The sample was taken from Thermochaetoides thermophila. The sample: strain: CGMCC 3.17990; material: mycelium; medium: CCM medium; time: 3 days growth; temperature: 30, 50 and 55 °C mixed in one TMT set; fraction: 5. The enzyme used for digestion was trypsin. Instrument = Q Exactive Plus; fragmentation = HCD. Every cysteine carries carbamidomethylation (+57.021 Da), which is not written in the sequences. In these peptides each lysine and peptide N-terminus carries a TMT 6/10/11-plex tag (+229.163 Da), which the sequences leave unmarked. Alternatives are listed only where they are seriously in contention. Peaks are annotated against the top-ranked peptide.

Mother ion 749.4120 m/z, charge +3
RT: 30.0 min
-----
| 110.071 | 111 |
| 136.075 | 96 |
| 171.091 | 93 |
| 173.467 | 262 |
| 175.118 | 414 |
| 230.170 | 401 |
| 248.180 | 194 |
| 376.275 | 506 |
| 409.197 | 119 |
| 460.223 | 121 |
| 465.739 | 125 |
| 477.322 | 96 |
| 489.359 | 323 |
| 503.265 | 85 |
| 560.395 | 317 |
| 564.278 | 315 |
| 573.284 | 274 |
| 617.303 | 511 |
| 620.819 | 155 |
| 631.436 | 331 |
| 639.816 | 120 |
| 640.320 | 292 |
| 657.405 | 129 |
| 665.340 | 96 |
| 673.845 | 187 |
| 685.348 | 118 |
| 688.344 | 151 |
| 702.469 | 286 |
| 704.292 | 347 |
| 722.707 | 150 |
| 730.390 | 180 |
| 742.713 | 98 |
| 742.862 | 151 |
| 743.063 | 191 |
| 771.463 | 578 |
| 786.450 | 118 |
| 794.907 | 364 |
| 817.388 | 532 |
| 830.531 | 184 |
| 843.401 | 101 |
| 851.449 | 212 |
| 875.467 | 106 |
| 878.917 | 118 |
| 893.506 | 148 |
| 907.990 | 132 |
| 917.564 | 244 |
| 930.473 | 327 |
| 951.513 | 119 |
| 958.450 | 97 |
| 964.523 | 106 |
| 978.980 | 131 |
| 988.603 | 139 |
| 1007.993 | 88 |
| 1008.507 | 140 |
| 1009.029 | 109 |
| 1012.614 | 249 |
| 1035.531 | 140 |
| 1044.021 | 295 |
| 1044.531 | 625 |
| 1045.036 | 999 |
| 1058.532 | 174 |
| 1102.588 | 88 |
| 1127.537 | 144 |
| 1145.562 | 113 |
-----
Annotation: y1 (376.28) | y2 (489.36) | y3 (560.40) | y4 (631.44) | y5 (702.47) | y7 (830.53) | y8 (917.56) | y9 (988.60) | b3 (503.27) | b4 (617.30) | b5 (688.34) | b6 (817.39) | b7 (930.47) | b8 (1058.53) | b9 (1145.56) | y18-H2O++ (964.52) | whole tag (230.17)
Plausible peptides:
- ASN[Deamidated]NAELQSLASGAAAAIK (prob. 0.90)
- ASNN[Deamidated]AELQSLASGAAAAIK (prob. 0.05)
The peaks do not settle the modification site.
PTMs: deamidation on N3
Calculated monoisotopic mass: 2245.2320 Da
Precursor error: -7.9 ppm
Intensity explained: 33%
Bonds covered: 15 of 18
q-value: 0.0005
Precursor neutral mass: 2245.214 Da
Residues the ladder does not order: A1-N3, G13-A14